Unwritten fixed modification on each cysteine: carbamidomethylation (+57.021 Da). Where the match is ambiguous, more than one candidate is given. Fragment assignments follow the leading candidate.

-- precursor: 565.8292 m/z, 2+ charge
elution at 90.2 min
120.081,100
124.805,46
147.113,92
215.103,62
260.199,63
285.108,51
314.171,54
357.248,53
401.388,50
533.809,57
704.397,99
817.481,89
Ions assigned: 147.113 y1, 260.199 y2, 357.248 y3, 704.397 y6, 817.481 y7, 215.103 b2, 314.171 b3
Candidate: VDVLSM[Oxidation]LPLK - 99%
Mods: oxidation on M6 | Elemental formula: C51H91N11O15S | Calculated monoisotopic mass: 1129.6417 Da | Precursor error: +1.9 ppm | Intensity explained: 63% | Bonds covered: 6 of 9 | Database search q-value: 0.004 | Peptide ends: one end was not made by the enzyme

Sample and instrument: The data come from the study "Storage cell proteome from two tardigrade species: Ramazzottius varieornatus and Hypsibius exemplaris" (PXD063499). Organisms in this study: Ramazzottius varieornatus and Hypsibius exemplaris. The sample: material: storage cells; treatment: starved 48 h. Proteins were digested with trypsin. Fragmentation was carried out by HCD, with Orbitrap Exploris 480 as the instrument.